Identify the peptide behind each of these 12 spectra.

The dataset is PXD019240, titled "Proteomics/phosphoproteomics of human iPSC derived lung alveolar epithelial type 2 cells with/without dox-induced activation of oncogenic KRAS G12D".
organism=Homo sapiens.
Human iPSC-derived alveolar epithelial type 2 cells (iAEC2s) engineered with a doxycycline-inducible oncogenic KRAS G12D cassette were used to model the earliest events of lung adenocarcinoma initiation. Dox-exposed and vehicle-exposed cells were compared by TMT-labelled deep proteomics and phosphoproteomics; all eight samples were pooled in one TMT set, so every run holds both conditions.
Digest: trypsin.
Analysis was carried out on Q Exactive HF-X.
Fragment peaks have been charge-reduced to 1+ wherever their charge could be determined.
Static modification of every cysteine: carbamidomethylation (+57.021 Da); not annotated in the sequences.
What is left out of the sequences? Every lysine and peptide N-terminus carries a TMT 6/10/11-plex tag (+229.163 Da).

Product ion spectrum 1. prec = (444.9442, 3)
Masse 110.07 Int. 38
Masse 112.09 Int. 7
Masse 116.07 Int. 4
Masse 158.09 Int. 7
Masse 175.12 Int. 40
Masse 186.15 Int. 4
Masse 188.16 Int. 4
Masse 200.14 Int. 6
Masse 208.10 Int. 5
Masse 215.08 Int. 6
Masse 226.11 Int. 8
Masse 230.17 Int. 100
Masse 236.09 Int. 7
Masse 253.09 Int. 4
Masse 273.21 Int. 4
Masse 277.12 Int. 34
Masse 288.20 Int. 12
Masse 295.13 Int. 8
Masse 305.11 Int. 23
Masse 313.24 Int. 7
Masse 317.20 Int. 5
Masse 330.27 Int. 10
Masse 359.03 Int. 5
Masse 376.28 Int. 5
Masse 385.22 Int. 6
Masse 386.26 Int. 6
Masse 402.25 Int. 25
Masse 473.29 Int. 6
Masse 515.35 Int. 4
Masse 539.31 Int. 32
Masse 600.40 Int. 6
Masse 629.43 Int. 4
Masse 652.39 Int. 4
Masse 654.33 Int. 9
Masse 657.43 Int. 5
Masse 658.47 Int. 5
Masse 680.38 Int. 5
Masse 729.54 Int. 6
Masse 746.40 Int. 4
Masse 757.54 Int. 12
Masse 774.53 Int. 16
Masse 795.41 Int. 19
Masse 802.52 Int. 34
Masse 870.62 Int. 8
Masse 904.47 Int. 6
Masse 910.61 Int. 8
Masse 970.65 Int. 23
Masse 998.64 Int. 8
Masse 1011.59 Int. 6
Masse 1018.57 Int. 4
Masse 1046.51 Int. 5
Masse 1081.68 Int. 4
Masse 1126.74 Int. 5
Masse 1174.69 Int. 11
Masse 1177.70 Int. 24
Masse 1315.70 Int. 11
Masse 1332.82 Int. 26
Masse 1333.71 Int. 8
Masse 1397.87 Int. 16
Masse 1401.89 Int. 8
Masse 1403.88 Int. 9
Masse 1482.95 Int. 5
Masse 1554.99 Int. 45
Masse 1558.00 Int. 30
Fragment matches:
ion	m/z
y1+	175.12
y6+	746.40
b2+	658.47
b3+	757.54
b4+	870.62
y1-NH3+	158.09
a3+	729.54
precursor+	1332.82
imm R-NH3	112.09
whole tag	230.17
Candidate: KAVLCQR (good)
PTMs: only the fixed ones | Calculated mass: 1331.8113 Da | Error: -0.4 ppm | Share of listed intensity explained: 26% | Residues whose order the peaks leave open: C5-Q6

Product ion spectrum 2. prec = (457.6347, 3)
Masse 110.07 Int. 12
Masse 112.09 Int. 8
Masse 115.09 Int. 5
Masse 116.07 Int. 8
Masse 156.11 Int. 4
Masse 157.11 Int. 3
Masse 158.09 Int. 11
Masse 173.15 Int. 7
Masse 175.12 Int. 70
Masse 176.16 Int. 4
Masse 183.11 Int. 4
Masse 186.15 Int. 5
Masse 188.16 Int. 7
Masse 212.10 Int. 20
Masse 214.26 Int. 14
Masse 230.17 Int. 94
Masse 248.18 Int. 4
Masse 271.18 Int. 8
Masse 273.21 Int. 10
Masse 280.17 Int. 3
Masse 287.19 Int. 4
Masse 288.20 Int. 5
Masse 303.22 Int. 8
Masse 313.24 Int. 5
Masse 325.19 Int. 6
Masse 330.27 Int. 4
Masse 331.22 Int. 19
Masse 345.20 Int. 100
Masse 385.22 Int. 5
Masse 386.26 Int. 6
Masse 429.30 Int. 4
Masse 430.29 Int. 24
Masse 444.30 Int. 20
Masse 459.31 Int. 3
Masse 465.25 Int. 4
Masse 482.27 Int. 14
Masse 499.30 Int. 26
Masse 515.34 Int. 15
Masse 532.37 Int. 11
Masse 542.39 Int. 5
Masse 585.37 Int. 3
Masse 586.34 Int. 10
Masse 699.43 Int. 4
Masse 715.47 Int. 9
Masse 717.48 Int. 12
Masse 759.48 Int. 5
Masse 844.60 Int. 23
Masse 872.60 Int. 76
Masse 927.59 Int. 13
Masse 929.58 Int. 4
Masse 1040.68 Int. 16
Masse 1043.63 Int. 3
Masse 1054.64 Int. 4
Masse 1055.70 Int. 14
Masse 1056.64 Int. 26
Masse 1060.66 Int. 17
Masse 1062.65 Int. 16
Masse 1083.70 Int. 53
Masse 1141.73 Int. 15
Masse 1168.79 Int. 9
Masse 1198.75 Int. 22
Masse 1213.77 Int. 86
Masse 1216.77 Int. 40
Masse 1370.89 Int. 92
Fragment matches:
ion	m/z
y1+	175.12
y2+	288.20
y4+	499.30
y6+	927.59
y7+	1040.68
b1+	331.22
b2+	444.30
b3+	515.34
b4+	872.60
b6+	1083.70
y1-H2O+	157.11
y1-NH3+	158.09
y2-NH3+	271.18
y3-NH3+	385.22
y4-NH3+	482.27
a1+	303.22
a4+	844.60
a6+	1055.70
precursor+	1370.89
int PNI	325.19
int LAK	542.39
imm R-NH3	112.09
whole tag	230.17
Candidate: TLAKPNIR (firm)
PTMs: only the fixed ones | Calculated mass: 1369.8811 Da | Error: +0.8 ppm | Share of listed intensity explained: 52% | Residues whose order the peaks leave open: P5-N6

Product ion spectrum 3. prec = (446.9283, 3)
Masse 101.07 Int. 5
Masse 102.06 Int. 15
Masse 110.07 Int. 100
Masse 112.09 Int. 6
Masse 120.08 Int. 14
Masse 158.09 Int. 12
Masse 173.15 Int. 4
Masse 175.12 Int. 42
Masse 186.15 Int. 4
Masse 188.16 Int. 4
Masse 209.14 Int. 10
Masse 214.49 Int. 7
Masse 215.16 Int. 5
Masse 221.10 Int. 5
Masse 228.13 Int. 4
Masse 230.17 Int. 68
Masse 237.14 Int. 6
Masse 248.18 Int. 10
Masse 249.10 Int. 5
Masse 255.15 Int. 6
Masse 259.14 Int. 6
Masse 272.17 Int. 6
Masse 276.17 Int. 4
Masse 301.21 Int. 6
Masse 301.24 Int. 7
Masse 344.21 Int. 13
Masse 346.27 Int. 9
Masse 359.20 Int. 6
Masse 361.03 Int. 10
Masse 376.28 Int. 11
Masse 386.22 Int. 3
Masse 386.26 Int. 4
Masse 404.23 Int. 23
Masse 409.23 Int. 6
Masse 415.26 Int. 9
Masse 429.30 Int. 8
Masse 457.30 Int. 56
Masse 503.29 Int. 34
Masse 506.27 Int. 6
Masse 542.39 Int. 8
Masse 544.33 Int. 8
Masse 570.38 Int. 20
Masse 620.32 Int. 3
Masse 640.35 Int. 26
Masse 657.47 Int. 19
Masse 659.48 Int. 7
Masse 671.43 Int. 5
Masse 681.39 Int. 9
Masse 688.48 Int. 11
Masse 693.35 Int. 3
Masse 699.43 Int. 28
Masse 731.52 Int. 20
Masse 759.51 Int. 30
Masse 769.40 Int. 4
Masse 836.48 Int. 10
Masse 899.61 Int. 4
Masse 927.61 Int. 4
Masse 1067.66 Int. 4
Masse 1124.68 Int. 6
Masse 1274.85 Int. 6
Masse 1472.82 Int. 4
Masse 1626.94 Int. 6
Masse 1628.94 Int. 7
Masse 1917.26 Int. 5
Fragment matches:
ion	m/z
y1+	175.12
y2+	276.17
y3+	404.23
y4+	503.29
y5+	640.35
y6+	769.40
b2+	457.30
b3+	570.38
b4+	699.43
b5+	836.48
y1-NH3+	158.09
y2-NH3+	259.14
y3-H2O+	386.22
a1+	301.24
a2+	429.30
a3+	542.39
a4+	671.43
int HV-CO	209.14
int VQ	228.13
int HV	237.14
imm Q	101.07
imm E	102.06
imm H	110.07
imm R-NH3	112.09
whole tag	230.17
Candidate: VQLEHVQTR (firm)
PTMs: only the fixed ones | Calculated mass: 1337.7618 Da | Error: +0.9 ppm | Share of listed intensity explained: 63% | Residues whose order the peaks leave open: V1-Q2

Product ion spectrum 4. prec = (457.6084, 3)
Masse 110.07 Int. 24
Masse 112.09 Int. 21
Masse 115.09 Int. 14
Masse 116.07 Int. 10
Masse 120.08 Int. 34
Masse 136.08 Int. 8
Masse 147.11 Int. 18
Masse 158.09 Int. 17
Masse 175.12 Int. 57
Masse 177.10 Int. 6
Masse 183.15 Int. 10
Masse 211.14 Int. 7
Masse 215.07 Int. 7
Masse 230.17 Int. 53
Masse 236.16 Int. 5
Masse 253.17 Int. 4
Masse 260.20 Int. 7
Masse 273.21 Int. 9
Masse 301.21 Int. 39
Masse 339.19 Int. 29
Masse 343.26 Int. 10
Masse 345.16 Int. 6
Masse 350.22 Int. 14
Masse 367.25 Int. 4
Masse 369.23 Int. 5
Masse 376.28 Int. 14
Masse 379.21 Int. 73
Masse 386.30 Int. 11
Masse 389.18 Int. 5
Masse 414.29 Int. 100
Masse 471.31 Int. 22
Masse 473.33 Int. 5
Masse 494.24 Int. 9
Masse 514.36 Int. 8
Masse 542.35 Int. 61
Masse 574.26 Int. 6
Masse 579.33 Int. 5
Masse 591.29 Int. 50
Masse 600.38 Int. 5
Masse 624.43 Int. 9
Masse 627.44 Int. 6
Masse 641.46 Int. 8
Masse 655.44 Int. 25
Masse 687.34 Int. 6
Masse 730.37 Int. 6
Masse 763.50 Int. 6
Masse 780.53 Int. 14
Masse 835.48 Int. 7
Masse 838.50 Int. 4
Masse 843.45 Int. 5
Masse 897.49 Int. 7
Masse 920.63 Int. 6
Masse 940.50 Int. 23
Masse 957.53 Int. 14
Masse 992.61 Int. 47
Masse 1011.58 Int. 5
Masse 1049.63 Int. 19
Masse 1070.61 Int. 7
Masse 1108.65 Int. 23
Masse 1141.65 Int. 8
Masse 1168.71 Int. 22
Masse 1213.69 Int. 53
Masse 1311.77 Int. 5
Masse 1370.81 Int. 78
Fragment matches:
ion	m/z
y1+	175.12
y3+	379.21
y4+	494.24
y5+	591.29
y8+	957.53
y9+	1070.61
b1+	301.21
b2+	414.29
b4+	624.43
b5+	780.53
b7+	992.61
b8+	1049.63
y1-NH3+	158.09
y5-NH3+	574.26
y6-NH3+	730.37
y7-NH3+	843.45
y8-NH3+	940.50
b5-NH3+	763.50
a1+	273.21
a2+	386.30
precursor+	1370.81
int LP-CO	183.15
int LP	211.14
int PLR	367.25
int PLRPD	579.33
imm R-NH3	112.09
imm F	120.08
whole tag	230.17
Candidate: ALPLRPDGFR (firm)
PTMs: only the fixed ones | Calculated mass: 1369.8033 Da | Error: +0.0 ppm | Share of listed intensity explained: 61% | Residues whose order the peaks leave open: P3-L4

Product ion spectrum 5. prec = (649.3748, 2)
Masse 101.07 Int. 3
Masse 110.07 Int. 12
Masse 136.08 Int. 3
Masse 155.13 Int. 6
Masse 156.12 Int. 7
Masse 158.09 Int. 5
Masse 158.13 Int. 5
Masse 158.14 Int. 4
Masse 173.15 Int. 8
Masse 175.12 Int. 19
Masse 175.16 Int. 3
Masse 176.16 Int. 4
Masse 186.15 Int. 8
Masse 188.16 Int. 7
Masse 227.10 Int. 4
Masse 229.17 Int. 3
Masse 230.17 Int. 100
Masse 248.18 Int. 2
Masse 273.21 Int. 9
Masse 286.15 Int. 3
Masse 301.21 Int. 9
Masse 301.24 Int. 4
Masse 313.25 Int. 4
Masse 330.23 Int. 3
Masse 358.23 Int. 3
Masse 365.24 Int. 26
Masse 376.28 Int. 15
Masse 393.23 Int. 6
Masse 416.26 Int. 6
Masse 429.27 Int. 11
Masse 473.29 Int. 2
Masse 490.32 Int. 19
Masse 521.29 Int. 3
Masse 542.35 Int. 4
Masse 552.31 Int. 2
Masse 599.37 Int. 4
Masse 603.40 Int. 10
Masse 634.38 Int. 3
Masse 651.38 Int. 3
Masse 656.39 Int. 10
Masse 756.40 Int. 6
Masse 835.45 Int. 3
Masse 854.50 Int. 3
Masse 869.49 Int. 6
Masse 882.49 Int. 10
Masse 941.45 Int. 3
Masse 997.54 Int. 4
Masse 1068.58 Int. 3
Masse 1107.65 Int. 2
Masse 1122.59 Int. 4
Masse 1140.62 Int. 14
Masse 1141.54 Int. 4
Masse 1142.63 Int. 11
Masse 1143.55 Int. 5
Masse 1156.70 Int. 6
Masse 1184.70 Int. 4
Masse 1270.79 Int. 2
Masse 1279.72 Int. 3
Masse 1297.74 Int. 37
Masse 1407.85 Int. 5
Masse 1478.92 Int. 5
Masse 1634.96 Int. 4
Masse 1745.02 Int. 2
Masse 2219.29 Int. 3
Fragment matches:
ion	m/z
y1+	175.12
y3+	416.26
y7+	756.40
y8+	869.49
y9+	997.54
b1+	301.21
b2+	429.27
b3+	542.35
b4+	599.37
b5+	656.39
b7+	882.49
y1-NH3+	158.09
y2-NH3+	286.15
a1+	273.21
a7+	854.50
precursor+	1297.74
imm Q	101.07
whole tag	230.17
Candidate: AQLGGPELQR (firm)
PTMs: only the fixed ones | Calculated mass: 1296.7353 Da | Error: -0.2 ppm | Share of listed intensity explained: 49% | Residues whose order the peaks leave open: P6-E7, L8-Q9

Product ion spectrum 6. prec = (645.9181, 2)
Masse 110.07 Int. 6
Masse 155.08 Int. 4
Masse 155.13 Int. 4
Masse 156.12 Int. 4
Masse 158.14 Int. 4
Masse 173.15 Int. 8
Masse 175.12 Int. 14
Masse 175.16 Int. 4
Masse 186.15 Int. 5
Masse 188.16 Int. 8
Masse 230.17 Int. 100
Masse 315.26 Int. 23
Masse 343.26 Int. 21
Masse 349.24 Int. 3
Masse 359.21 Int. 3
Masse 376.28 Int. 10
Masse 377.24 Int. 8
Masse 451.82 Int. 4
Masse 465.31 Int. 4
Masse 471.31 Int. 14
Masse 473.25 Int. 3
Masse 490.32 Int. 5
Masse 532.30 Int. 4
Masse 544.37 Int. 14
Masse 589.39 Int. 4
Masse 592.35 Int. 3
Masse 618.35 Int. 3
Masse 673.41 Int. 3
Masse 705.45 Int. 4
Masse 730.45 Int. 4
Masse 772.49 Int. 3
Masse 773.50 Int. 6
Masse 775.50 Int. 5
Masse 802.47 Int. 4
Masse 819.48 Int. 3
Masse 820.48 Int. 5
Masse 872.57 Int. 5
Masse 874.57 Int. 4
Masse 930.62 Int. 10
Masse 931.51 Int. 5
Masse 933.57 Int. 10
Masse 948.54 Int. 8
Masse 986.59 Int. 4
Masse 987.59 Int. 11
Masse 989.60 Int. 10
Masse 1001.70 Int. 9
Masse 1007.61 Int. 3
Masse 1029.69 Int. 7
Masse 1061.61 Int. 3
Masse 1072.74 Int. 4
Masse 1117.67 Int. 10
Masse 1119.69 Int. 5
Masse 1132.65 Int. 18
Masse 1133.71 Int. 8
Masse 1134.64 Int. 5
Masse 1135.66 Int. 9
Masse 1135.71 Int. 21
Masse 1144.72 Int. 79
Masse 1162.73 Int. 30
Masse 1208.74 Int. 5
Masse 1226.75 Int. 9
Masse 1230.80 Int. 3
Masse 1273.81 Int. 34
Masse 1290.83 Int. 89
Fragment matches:
ion	m/z
y1+	376.28
y3+	544.37
b1+	377.24
b2+	490.32
b4-NH3+	730.45
a1+	349.24
precursor+	1290.83
whole tag	230.17
Candidate: FITRPAK (good)
PTMs: only the fixed ones | Calculated mass: 1289.8225 Da | Error: -0.7 ppm | Share of listed intensity explained: 31% | Residues whose order the peaks leave open: T3-R4, P5-A6

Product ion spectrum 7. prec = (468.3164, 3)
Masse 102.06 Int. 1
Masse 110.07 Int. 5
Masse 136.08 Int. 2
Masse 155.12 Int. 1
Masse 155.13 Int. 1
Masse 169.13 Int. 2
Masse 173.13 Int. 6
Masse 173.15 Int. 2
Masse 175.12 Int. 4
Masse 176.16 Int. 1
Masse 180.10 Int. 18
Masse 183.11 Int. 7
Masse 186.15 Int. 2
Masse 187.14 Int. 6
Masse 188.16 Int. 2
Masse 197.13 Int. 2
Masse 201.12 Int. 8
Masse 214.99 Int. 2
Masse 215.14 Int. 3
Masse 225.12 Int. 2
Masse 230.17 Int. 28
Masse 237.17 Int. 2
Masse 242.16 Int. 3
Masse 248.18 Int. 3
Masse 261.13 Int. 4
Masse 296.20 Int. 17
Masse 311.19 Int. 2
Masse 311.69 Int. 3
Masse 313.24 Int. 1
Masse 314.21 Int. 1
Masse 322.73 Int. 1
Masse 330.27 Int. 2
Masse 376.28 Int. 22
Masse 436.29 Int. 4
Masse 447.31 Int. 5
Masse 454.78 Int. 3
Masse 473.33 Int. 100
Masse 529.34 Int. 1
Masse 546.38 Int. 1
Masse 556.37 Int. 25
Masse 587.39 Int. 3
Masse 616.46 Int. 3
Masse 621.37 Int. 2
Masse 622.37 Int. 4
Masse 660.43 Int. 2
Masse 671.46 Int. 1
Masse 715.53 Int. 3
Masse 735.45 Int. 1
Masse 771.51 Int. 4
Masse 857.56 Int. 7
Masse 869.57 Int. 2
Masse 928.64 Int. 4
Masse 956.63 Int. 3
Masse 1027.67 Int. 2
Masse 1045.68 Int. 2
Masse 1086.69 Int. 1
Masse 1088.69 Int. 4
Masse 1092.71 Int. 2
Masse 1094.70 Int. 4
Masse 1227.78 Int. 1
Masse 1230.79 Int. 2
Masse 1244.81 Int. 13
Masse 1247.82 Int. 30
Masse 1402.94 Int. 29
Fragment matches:
ion	m/z
y1+	376.28
y2+	447.31
y3+	546.38
y4+	660.43
b2++	322.73
b4+	857.56
b5+	956.63
b6+	1027.67
a2+	616.46
a3+	715.53
a5+	928.64
precursor+	1402.94
whole tag	230.17
Candidate: GKVNVAK (good)
PTMs: only the fixed ones | Calculated mass: 1401.9276 Da | Error: -0.2 ppm | Share of listed intensity explained: 25% | Residues whose order the peaks leave open: G1-K2

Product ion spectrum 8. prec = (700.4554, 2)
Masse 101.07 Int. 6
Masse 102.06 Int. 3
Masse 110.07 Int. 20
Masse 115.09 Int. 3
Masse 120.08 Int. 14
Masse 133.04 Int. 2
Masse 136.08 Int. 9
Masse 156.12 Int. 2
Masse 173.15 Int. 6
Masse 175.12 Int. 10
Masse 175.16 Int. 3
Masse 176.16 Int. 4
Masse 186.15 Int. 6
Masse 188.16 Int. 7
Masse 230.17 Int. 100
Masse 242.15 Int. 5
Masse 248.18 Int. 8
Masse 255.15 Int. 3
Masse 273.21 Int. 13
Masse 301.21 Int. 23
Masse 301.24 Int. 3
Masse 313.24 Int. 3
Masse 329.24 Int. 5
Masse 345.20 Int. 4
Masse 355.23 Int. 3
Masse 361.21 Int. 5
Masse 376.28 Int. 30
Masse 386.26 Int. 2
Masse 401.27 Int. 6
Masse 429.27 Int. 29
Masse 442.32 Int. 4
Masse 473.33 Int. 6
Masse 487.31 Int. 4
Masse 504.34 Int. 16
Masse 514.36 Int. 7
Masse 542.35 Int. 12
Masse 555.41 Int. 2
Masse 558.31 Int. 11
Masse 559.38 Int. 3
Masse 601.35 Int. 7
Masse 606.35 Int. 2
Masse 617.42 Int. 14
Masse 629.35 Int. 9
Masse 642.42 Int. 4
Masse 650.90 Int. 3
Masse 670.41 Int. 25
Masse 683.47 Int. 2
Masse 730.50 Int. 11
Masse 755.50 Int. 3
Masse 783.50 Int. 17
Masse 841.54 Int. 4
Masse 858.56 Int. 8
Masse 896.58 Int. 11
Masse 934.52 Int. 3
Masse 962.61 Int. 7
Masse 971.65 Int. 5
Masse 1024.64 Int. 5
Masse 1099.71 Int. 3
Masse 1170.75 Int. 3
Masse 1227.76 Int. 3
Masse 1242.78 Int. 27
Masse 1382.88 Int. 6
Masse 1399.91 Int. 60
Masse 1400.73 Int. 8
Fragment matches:
ion	m/z
y1+	376.28
y2+	504.34
y3+	617.42
y4+	730.50
y5+	858.56
y6+	971.65
y7+	1099.71
b1+	301.21
b2+	429.27
b3+	542.35
b4+	670.41
b5+	783.50
b6+	896.58
b7+	1024.64
y2-NH3+	487.31
y5-NH3+	841.54
a1+	273.21
a2+	401.27
a3+	514.36
a4+	642.42
a5+	755.50
precursor+	1399.91
int LQL	355.23
imm Q	101.07
whole tag	230.17
Candidate: AQLQLLQK (firm)
PTMs: only the fixed ones | Calculated mass: 1398.8964 Da | Error: -0.1 ppm | Share of listed intensity explained: 64% | Residues whose order the peaks leave open: none

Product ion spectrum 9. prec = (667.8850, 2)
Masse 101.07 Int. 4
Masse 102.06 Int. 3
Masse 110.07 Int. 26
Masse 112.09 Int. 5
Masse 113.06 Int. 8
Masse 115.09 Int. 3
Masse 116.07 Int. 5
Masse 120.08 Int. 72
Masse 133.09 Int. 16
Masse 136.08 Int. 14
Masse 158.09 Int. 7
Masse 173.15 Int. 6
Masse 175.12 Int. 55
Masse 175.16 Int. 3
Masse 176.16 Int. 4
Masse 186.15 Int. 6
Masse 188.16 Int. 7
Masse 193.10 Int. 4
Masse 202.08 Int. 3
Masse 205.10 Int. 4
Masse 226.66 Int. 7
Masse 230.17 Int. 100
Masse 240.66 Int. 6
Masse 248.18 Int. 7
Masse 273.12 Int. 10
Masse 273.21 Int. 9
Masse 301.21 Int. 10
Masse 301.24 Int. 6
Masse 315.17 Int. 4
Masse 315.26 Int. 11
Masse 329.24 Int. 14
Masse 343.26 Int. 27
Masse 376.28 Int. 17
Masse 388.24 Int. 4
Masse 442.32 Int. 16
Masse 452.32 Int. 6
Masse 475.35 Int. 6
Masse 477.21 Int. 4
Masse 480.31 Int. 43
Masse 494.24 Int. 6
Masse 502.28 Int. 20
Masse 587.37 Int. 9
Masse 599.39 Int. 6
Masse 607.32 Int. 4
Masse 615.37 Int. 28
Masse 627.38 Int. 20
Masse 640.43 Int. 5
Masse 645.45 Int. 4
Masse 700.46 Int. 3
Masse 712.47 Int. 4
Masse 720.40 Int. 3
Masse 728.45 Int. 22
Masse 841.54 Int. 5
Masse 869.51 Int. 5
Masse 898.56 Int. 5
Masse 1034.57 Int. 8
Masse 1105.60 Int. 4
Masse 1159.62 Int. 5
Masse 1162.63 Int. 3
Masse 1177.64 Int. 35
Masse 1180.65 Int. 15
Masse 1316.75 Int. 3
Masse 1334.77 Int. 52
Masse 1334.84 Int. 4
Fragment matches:
ion	m/z
y1+	175.12
y4+	494.24
y5+	607.32
y6+	720.40
y9+	1034.57
b1+	301.21
b2+	388.24
b3+	502.28
b4+	615.37
b5+	728.45
b6+	841.54
b7+	898.56
y1-NH3+	158.09
y2-NH3+	273.12
y4-NH3+	477.21
a1+	273.21
a4+	587.37
a5+	700.46
precursor+	1334.77
int SNL	315.17
imm R-NH3	112.09
imm F	120.08
whole tag	230.17
Candidate: ASNLLLGFDR (firm)
PTMs: only the fixed ones | Calculated mass: 1333.7557 Da | Error: -0.2 ppm | Share of listed intensity explained: 53% | Residues whose order the peaks leave open: F8-D9

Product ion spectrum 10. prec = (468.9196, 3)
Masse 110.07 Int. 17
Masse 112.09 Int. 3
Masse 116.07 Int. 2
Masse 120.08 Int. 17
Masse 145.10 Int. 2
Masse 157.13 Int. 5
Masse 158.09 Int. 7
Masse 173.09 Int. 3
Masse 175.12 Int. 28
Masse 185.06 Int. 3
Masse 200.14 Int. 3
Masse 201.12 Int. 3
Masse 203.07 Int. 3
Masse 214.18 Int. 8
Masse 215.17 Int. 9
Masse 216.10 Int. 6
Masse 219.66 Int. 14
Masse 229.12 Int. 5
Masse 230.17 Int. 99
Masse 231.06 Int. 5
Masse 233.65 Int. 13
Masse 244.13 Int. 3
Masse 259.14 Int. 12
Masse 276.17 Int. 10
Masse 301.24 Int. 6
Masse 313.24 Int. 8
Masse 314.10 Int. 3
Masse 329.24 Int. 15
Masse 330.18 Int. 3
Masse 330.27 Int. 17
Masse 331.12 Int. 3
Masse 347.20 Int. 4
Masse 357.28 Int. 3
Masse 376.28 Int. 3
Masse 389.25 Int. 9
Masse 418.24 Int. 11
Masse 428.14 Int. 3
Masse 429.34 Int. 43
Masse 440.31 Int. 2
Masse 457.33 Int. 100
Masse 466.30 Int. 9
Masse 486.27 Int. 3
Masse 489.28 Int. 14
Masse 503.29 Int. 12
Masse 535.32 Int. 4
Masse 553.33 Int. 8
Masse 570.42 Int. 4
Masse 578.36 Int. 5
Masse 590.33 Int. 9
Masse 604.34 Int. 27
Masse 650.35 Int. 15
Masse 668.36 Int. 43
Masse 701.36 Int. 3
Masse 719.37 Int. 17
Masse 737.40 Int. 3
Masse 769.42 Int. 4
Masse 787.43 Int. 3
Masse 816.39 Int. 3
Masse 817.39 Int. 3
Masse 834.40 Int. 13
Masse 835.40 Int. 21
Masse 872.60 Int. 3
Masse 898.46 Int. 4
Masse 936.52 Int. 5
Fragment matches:
ion	m/z
y1+	175.12
y2+	276.17
y3+	347.20
y4+	418.24
y5+	489.28
y6+	590.33
y7+	737.40
b1+	329.24
b2+	466.30
b2++	233.65
b3+	553.33
b4+	668.36
y1-NH3+	158.09
y2-NH3+	259.14
y3-NH3+	330.18
y8-NH3+	835.40
b3-H2O+	535.32
b4-H2O+	650.35
b6-H2O+	898.46
a1+	301.24
int TA-CO	145.10
int TA	173.09
int SD-H2O	185.06
int SD	203.07
int TAA	244.13
imm H	110.07
imm R-NH3	112.09
imm F	120.08
whole tag	230.17
Candidate: VHSDFTAAATR (firm)
PTMs: only the fixed ones | Calculated mass: 1403.7360 Da | Error: +0.7 ppm | Share of listed intensity explained: 52% | Residues whose order the peaks leave open: none

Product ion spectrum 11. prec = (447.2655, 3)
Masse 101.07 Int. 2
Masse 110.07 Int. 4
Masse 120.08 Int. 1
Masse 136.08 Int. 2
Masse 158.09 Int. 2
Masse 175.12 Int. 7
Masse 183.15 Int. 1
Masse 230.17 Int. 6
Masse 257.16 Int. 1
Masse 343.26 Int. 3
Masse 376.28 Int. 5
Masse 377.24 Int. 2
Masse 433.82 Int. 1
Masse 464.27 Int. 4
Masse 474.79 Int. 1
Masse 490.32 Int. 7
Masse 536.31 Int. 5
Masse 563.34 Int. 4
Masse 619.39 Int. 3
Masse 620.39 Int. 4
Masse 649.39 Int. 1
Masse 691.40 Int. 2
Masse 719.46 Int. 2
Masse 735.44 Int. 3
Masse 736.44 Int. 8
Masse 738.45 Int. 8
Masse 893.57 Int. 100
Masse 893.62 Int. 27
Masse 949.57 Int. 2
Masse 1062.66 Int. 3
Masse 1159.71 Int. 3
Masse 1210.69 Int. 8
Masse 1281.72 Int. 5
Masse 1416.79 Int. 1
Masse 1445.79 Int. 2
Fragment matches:
ion	m/z
y1+	376.28
y2+	536.31
y3+	649.39
b2+	464.27
b3+	563.34
b4+	691.40
imm Q	101.07
imm Y	136.08
whole tag	230.17
Candidate: YAVQICK (good)
PTMs: only the fixed ones | Calculated mass: 1338.7735 Da | Error: +0.8 ppm | Share of listed intensity explained: 13% | Residues whose order the peaks leave open: Y1-A2

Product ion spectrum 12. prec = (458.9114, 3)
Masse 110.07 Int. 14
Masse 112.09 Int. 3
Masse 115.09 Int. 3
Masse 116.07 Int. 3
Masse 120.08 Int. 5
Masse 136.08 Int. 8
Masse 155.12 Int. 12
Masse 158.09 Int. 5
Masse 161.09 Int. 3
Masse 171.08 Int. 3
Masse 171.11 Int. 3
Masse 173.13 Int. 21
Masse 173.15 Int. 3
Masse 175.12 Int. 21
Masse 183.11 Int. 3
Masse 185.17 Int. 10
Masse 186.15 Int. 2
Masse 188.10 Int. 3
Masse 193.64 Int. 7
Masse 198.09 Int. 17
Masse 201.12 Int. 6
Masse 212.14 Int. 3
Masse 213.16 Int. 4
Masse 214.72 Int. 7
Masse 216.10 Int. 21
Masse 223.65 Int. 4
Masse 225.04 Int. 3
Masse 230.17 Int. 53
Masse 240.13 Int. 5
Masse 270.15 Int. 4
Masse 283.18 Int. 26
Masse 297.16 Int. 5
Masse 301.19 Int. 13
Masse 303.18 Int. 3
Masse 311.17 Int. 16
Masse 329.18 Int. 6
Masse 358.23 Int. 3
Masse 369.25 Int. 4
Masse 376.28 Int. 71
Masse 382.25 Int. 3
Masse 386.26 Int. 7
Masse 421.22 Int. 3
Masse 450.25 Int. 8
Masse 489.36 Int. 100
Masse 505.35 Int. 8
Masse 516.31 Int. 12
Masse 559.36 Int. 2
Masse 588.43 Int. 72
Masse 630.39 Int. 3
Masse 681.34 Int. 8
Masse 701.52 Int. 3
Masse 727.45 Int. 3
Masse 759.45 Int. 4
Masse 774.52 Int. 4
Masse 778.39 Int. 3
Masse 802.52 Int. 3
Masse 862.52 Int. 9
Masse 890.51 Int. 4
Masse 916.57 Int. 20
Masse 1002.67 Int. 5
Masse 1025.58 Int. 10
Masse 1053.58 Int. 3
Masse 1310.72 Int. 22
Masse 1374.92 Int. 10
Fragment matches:
ion	m/z
y1+	175.12
b1++	193.64
b3+	630.39
b4+	727.45
b5+	890.51
b6+	1053.58
y1-NH3+	158.09
y3-CH4SO+	421.22
y5-CH4SO+	681.34
y6-CH4SO+	778.39
b2-NH3+	516.31
a2+	505.35
a5+	862.52
a6+	1025.58
imm R-NH3	112.09
imm F	120.08
imm Y	136.08
whole tag	230.17
Candidate: RFPPYYM[Oxidation]R (good)
PTMs: oxidation on M7 | Calculated mass: 1373.7117 Da | Error: +0.5 ppm | Share of listed intensity explained: 23% | Residues whose order the peaks leave open: F2-P3